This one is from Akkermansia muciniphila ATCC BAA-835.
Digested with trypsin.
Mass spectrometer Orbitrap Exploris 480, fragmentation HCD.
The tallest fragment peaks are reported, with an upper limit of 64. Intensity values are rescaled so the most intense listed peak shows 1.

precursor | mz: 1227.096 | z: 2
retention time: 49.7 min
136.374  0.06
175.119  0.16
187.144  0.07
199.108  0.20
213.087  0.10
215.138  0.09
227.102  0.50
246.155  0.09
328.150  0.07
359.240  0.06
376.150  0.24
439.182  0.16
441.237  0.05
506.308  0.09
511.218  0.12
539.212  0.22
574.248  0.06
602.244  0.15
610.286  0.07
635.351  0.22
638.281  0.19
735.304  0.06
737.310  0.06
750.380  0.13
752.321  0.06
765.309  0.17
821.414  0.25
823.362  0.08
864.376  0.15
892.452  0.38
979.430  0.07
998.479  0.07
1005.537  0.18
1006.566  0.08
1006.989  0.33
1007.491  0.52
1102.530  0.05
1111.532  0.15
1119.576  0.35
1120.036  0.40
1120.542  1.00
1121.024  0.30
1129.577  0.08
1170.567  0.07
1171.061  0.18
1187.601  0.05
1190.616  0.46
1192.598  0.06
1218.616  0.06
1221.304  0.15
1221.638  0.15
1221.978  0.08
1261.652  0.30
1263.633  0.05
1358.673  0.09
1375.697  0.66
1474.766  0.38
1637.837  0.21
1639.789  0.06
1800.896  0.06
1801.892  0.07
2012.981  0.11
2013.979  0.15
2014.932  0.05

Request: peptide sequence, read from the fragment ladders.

The precursor, m/z 1227.096 with charge state 2+, has neutral mass 2452.177 Da.

The y-ion series, read from the C-terminus, with a start of 19.018 (water plus a proton):
y1 175.119: +156.101 = R
y2 246.155: +71.036 = A
y3 359.240: +113.085 = L/I
y4 506.308: +147.068 = F
y5 635.351: +129.043 = E
y6 750.380: +115.029 = D
y7 821.414: +71.034 = A
y8 892.452: +71.038 = A
y9 1005.537: +113.085 = L/I
y10 1119.576: +114.039 = N
y11 1190.616: +71.040 = A
y12 1261.652: +71.036 = A
y13 1375.697: +114.045 = N
y14 1474.766: +99.069 = V
y15 1637.837: +163.071 = Y
y16 1800.896: +163.059 = Y
y18 2012.981: +212.085 = a mass that would fit D + P
From the final y ion to the whole peptide (MH+): 440.20 = a gap, left open

b ladder as read from the N-terminus, with a proton (1.007) as the base:
b2 215.138: +214.131 = a mass that would fit L/I + T
b4 441.237: +226.099 = a mass that would fit E + P

Reading, N- to C-terminus: [214.131 Da][226.099 Da][212.085 Da]YYVNAANLAADEFLAR (unresolved stretches are given as masses). L stands for leucine or isoleucine, which have the same mass.

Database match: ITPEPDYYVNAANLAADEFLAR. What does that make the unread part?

Gap 214.131 -> IT (214.132)
Gap 226.099 -> PE (226.095)
Gap 212.085 -> PD (212.080)
Its calculated mass is 2452.191 Da, and the precursor gives 2452.177.

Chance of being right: 90%
Annotated peaks:
175.12,y1+
246.16,y2+
359.24,y3+
506.31,y4+
635.35,y5+
750.38,y6+
821.41,y7+
892.45,y8+
1005.54,y9+
1119.58,y10+
1190.62,y11+
1261.65,y12+
1375.70,y13+
1474.77,y14+
1637.84,y15+
1800.90,y16+
2012.98,y18+
1006.99,y18++
1120.04,y20++
1170.57,y21++
215.14,b2+
441.24,b4+
1358.67,y13-NH3+
998.48,y18-NH3++
1111.53,y20-NH3++
187.14,a2+
199.11,internal-TP
213.09,internal-PD
227.10,internal-PE
328.15,internal-TPE
376.15,internal-PDY
439.18,internal-PEPD
539.21,internal-PDYY
602.24,internal-PEPDY
638.28,internal-PDYYV
752.32,internal-PDYYVN
765.31,internal-PEPDYY
1007.49,y18++ 13C
1120.54,y20++ 13C
1171.06,y21++ 13C
1801.89,y16+ 13C
2013.98,y18+ 13C